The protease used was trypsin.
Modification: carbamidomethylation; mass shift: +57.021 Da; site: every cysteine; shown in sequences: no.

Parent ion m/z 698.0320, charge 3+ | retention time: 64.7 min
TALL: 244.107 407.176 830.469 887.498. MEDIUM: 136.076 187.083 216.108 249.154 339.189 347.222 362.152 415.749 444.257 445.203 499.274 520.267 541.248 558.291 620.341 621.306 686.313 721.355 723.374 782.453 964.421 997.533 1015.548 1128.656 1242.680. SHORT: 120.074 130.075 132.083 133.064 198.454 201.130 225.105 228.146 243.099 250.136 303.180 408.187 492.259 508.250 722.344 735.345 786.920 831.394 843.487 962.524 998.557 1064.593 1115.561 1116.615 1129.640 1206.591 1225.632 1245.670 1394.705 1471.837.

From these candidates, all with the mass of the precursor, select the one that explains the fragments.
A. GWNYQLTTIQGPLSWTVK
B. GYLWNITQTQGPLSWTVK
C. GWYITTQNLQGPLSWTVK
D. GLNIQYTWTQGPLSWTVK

C, sequence GWYITTQNLQGPLSWTVK. Matched b and y ions by option: 8 for A, 8 for B, 13 for C and 7 for D.

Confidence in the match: 99%
Peak identities:
136.076: imm. Y
244.107: b2
407.176: b3
415.749: y7^2
444.257: y8^2
445.203: internal TTQN
499.274: y9-H2O^2
620.341: y5
621.306: b5
722.344: b6
786.920: y14^2
830.469: y7
887.498: y8
997.533: y9-H2O
1015.548: y9
1128.656: y10
1242.680: y11